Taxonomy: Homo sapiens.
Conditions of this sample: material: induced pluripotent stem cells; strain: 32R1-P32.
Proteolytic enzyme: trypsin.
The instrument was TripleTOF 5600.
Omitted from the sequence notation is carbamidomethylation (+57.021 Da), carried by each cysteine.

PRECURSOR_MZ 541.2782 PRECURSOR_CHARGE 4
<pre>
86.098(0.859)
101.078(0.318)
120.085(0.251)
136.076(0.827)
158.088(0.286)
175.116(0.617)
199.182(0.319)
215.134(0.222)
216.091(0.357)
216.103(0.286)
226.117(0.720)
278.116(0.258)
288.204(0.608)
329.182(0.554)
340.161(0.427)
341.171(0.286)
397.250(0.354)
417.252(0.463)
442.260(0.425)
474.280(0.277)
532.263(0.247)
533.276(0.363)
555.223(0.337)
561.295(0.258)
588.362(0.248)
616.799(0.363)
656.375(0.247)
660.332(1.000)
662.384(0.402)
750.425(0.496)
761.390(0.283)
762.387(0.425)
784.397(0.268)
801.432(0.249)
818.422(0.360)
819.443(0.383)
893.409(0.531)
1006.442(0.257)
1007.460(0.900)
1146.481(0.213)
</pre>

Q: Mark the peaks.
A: y1 175.116, y2 288.204, y3 417.252, y4 532.263, y5 660.332, y6 761.390, y8 1006.442, b3 329.182, b4 442.260, int(PQN) 340.161, immonium L/I 86.098, immonium Y 136.076

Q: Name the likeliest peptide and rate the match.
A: TNLIVNYLPQNMTQDELR - 0.99

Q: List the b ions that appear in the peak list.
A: b3 and b4.

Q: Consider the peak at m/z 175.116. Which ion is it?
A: The m/z 175.116 peak is y1, meaning the last residue (R), charge 1+.

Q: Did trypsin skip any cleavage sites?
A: There are none.